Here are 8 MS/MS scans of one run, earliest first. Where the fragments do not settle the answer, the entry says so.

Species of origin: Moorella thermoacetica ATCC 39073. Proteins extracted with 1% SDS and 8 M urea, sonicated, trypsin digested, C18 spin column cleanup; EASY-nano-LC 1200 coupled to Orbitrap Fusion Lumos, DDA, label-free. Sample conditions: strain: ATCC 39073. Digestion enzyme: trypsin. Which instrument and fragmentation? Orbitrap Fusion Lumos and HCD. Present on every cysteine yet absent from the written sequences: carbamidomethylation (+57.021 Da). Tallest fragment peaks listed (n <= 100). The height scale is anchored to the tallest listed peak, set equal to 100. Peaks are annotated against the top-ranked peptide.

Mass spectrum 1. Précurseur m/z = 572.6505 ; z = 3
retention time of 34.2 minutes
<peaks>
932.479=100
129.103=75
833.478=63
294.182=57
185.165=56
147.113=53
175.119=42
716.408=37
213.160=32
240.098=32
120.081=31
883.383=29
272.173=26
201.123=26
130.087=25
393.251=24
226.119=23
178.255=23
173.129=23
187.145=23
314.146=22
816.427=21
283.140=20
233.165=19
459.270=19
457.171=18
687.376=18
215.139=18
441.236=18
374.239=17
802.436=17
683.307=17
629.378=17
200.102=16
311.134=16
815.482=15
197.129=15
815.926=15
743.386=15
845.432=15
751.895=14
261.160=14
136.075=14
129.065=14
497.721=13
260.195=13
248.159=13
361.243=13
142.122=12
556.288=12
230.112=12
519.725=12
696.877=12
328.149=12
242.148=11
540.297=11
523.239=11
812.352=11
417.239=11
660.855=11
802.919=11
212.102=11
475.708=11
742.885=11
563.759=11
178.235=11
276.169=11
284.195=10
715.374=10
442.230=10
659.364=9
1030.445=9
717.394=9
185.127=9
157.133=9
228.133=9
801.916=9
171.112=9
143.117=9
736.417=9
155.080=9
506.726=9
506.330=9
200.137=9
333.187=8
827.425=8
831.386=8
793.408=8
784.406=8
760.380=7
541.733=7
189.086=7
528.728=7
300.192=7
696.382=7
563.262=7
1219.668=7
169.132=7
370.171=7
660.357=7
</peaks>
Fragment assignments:
y(1) 147.113
y(2) 294.182
y(3) 393.251
y(4) 506.330
y(6) 736.417
y(7) 833.478
y(7)++ 417.239
y(11) 1219.668
y(12)++ 660.855
y(13)++ 696.382
y(15)++ 801.916
b(2) 197.129
b(9)++ 442.230
y(1)-H2O 129.103
y(1)-NH3 130.087
y(2)-H2O 276.169
y(7)-H2O 815.482
y(13)-H2O++ 687.376
y(14)-NH3++ 751.895
y(15)-NH3++ 793.408
a(2) 169.132
internal-T[Dehydrated]QA 283.140
internal-PTE 328.149
internal-PTEI 441.236
immonium F 120.081
y(13)++ 13C 696.877
Putative peptide: IT[Dehydrated]QATSGNKPTEIVFK
Estimated probability: 0.55
Not ruled out: ITQAT[Dehydrated]SGNKPTEIVFK - 0.25
Organism: Moorella thermoacetica

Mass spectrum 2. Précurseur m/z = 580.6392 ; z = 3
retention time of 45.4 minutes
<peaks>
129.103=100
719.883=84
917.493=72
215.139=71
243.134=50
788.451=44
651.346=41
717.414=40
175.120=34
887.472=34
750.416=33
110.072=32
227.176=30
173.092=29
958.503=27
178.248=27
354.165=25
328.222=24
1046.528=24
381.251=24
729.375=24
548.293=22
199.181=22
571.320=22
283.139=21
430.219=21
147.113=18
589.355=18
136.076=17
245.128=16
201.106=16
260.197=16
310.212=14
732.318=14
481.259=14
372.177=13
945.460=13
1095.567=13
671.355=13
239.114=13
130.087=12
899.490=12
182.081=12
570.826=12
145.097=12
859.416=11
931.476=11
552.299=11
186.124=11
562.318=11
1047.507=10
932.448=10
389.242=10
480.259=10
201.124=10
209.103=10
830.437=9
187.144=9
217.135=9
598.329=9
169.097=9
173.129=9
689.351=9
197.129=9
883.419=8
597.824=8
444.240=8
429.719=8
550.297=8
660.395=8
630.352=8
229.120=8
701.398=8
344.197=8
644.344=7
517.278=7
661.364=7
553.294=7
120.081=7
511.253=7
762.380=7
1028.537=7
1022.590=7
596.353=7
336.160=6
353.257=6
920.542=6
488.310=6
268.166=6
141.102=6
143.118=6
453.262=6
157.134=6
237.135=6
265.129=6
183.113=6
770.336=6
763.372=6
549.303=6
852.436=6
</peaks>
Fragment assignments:
y(1) 175.120
y(4) 550.297
y(5) 651.346
y(6) 750.416
y(7) 887.472
y(7)++ 444.240
y(8) 958.503
y(9) 1095.567
y(9)++ 548.293
y(10)++ 597.824
y(11)++ 671.355
y(12)++ 719.883
y(12)+++ 480.259
b(6) 644.344
b(8) 852.436
b(3)-H2O 283.139
internal-PFV 344.197
internal-PFVH 481.259
internal-PFVHAH 689.351
immonium H 110.072
immonium F 120.081
y(10)++ 13C 598.329
Putative peptide: DGKPFVHAHVTFLDR with an M+1 precursor
Estimated probability: 0.99
Theoretical neutral mass: 1737.8951 Da
Matched intensity: 27%
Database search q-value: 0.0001

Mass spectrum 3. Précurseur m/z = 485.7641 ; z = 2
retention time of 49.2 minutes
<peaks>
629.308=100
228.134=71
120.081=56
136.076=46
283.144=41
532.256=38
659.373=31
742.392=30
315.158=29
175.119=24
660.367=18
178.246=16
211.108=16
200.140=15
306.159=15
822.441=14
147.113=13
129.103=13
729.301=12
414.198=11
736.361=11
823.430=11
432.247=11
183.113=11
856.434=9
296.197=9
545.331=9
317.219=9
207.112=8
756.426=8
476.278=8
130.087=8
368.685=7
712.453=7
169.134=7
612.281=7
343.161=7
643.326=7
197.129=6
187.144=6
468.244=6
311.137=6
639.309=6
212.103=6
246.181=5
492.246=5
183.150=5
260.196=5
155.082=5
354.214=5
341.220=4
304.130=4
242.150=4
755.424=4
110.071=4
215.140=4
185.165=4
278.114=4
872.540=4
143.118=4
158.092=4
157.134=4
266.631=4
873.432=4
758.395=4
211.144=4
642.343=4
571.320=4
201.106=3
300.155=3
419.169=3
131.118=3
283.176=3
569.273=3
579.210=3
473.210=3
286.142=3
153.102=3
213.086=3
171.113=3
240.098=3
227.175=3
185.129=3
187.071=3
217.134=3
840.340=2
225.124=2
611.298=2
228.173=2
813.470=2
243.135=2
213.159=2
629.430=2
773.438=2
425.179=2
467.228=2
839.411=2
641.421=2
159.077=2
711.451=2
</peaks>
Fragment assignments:
y(1) 175.119
y(2) 306.159
y(4) 532.256
y(4)++ 266.631
y(5) 629.308
y(5)++ 315.158
y(6) 742.392
y(7) 856.434
b(2) 228.134
b(3) 341.220
y(1)-NH3 158.092
y(5)-H2O 611.298
y(5)-NH3 612.281
y(7)-NH3 839.411
b(2)-NH3 211.108
a(2) 200.140
Putative peptide: LNLPPEMR with an M+1 precursor
Estimated probability: 0.99
Theoretical neutral mass: 968.5113 Da
Matched intensity: 38%
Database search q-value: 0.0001

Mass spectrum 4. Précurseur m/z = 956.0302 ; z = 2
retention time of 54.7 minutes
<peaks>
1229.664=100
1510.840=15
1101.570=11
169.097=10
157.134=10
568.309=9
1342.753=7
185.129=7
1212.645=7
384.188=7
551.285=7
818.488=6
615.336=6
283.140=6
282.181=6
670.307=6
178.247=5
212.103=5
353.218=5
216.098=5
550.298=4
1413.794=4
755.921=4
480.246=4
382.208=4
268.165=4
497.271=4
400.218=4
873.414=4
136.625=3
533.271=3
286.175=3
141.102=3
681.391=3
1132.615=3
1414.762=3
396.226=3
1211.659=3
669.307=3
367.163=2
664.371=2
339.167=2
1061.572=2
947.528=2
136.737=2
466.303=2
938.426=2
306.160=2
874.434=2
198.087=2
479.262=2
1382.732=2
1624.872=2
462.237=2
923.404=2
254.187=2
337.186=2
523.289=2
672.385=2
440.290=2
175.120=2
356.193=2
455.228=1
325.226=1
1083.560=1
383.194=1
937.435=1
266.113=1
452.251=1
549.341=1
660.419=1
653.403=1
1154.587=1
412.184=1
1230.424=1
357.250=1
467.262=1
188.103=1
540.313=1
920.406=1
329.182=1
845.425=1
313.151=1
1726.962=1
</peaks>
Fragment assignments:
y(3) 357.250
y(5) 660.419
y(7) 818.488
y(8) 947.528
y(9) 1061.572
y(10) 1132.615
y(11) 1229.664
y(11)++ 615.336
y(12) 1342.753
y(13) 1413.794
y(14) 1510.840
y(14)++ 755.921
y(15) 1624.872
b(2) 185.129
b(3) 286.175
b(4) 400.218
b(5) 497.271
b(6) 568.309
b(7) 681.391
y(11)-H2O 1211.659
y(11)-NH3 1212.645
b(3)-H2O 268.165
b(4)-H2O 382.208
b(4)-NH3 383.194
b(5)-H2O 479.262
b(5)-NH3 480.246
b(6)-H2O 550.298
b(6)-NH3 551.285
b(7)-NH3 664.371
a(2) 157.134
a(6) 540.313
internal-PA-CO 141.102
internal-PA 169.097
internal-TN-CO 188.103
internal-TN-H2O 198.087
internal-NP 212.103
internal-TN 216.098
internal-PAI 282.181
internal-NPA 283.140
internal-TNP 313.151
internal-ITN 329.182
internal-AIPA 353.218
internal-TNPA 384.188
internal-NPAI 396.226
internal-PANE 412.184
Putative peptide: AITNPAIPANEGTFRPLK with an M+1 precursor
Estimated probability: 0.99
Theoretical neutral mass: 1909.0421 Da
Matched intensity: 77%
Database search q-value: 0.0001

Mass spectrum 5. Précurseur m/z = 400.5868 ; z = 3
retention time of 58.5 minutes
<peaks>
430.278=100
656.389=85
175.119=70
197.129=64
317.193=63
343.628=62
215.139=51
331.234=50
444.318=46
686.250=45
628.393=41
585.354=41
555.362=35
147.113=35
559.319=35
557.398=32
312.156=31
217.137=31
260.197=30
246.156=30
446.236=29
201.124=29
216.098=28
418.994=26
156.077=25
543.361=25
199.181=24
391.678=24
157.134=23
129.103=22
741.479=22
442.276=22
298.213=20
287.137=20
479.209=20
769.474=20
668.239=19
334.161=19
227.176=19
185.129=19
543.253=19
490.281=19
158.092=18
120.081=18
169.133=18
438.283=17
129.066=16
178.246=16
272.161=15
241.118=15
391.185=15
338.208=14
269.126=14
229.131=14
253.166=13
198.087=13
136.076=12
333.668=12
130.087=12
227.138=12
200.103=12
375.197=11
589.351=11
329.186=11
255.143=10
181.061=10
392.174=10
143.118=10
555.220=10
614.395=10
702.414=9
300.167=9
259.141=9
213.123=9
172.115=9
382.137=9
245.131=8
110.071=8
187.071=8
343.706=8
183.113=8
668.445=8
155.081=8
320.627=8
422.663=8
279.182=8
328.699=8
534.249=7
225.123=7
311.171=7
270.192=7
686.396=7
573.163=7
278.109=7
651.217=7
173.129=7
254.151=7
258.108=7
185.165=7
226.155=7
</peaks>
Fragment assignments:
y(1) 175.119
y(2) 246.156
y(3) 317.193
y(4) 430.278
y(5) 543.361
y(6) 614.395
b(2) 270.192
b(4) 438.283
b(5) 585.354
b(6) 656.389
b(6)++ 328.699
b(7) 769.474
y(1)-NH3 158.092
y(2)-NH3 229.131
y(3)-NH3 300.167
b(2)-NH3 253.166
a(6) 628.393
a(7) 741.479
internal-AIL 298.213
immonium F 120.081
Putative peptide: LRPAFAILAAR with an M+1 precursor
Estimated probability: 0.99
Theoretical neutral mass: 1197.7346 Da
Matched intensity: 30%
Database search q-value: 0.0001

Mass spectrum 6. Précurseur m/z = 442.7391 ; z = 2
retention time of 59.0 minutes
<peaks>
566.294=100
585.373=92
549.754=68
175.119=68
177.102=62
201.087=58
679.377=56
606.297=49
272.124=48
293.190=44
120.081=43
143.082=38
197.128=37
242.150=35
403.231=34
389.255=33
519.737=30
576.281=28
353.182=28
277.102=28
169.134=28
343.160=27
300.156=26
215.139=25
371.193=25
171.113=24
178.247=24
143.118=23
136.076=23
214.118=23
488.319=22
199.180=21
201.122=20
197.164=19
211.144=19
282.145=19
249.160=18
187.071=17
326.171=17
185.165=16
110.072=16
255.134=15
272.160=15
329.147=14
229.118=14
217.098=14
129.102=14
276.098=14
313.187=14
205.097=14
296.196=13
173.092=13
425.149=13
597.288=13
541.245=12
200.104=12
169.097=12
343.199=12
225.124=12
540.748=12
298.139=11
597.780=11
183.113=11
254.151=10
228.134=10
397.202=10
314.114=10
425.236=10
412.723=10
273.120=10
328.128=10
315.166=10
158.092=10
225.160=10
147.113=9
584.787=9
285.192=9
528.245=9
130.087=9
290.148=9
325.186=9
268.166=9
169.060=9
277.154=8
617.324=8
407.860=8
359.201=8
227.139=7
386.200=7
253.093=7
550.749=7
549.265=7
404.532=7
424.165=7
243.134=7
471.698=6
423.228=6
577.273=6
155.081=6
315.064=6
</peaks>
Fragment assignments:
y(1) 175.119
y(2) 290.148
y(3) 403.231
y(4) 566.294
y(5) 679.377
b(2) 205.097
y(1)-NH3 158.092
y(2)-NH3 273.120
y(3)-NH3 386.200
y(4)-NH3 549.265
a(2) 177.102
immonium F 120.081
immonium Y 136.076
Putative peptide: GFIYLDR with an M+1 precursor
Estimated probability: 0.98
Theoretical neutral mass: 882.4600 Da
Matched intensity: 22%
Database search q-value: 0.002

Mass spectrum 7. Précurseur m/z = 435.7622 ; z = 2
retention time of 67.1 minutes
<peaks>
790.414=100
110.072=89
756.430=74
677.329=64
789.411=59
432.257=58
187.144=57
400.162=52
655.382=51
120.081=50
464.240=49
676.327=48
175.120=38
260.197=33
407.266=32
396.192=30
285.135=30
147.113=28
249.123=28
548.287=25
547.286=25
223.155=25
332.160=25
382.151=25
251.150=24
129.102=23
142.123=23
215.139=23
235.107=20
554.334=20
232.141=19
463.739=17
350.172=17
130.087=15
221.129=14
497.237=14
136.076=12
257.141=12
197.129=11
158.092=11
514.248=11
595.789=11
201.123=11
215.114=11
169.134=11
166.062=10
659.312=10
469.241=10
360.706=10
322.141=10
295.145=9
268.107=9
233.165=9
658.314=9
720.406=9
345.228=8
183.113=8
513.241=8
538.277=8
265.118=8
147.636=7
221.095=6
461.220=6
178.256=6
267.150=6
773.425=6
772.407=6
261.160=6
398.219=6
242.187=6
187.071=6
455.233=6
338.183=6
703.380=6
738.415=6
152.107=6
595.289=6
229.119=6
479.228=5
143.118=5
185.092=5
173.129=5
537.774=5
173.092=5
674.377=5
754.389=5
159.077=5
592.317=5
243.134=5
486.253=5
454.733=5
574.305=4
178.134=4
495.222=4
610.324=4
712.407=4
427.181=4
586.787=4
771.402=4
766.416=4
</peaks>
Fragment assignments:
y(1) 147.113
y(2) 260.197
y(3) 407.266
y(4) 554.334
y(5) 655.382
y(6) 756.430
b(2) 215.139
b(5) 610.324
y(1)-H2O 129.102
y(1)-NH3 130.087
y(2)-H2O 242.187
y(6)-H2O 738.415
b(2)-H2O 197.129
b(5)-H2O 592.317
a(2) 187.144
internal-TTF-H2O 332.160
internal-TTF 350.172
internal-TFF 396.192
internal-TTFF 497.237
immonium F 120.081
Putative peptide: ITTFFLK with an M+1 precursor
Estimated probability: 0.99
Theoretical neutral mass: 868.5058 Da
Matched intensity: 30%
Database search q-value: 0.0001
Organism: Moorella thermoacetica

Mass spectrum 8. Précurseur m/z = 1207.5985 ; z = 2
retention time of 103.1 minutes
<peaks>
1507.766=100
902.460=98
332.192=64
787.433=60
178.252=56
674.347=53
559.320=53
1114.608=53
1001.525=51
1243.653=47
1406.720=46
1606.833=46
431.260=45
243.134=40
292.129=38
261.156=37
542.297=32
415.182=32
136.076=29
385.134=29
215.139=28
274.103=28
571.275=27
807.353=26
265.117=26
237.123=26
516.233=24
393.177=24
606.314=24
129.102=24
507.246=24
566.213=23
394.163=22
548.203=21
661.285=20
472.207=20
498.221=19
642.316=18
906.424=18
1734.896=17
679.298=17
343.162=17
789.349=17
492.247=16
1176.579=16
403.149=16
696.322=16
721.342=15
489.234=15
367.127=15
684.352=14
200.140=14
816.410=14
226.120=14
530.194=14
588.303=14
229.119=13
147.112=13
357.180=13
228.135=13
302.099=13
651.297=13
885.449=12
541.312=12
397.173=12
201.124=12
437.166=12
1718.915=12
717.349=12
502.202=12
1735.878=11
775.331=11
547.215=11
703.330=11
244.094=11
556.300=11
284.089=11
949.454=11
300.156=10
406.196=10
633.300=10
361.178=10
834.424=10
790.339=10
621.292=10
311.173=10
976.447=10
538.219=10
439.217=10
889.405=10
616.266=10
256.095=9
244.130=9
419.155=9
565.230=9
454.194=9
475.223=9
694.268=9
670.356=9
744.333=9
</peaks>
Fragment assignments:
y(1) 147.112
y(2) 261.156
y(3) 332.192
y(4) 431.260
y(5) 559.320
y(6) 674.347
y(7) 787.433
y(8) 902.460
y(9) 1001.525
y(10) 1114.608
y(11) 1243.653
y(12) 1406.720
y(13) 1507.766
y(14) 1606.833
y(15) 1734.896
b(2) 243.134
b(3) 300.156
b(4) 415.182
b(5) 516.233
b(6) 679.298
b(7) 807.353
b(8) 906.424
y(1)-H2O 129.102
y(2)-NH3 244.130
y(5)-NH3 542.297
b(4)-H2O 397.173
b(5)-H2O 498.221
b(6)-H2O 661.285
b(7)-H2O 789.349
b(8)-NH3 889.405
a(2) 215.139
a(6) 651.297
internal-QV-CO 200.140
internal-VT 201.124
internal-QV 228.135
internal-DL 229.119
internal-TY-CO 237.123
internal-DQ 244.094
internal-GDT-H2O 256.095
internal-TY 265.117
internal-GDT 274.103
internal-EGD-H2O 284.089
internal-YQ 292.129
internal-EGD 302.099
internal-DQV 343.162
internal-LDQ 357.180
internal-TYQ 393.177
internal-TYE 394.163
internal-EGDT 403.149
internal-YEL 406.196
internal-GDTY 437.166
internal-DLDQ 472.207
internal-TYQV 492.247
internal-TYEL 507.246
immonium Y 136.076
Putative peptide: LEGDTYQVTYELVDLDQVANK with an M+1 precursor
Estimated probability: 0.99
Theoretical neutral mass: 2412.1697 Da
Matched intensity: 71%
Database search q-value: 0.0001
Organism: Moorella thermoacetica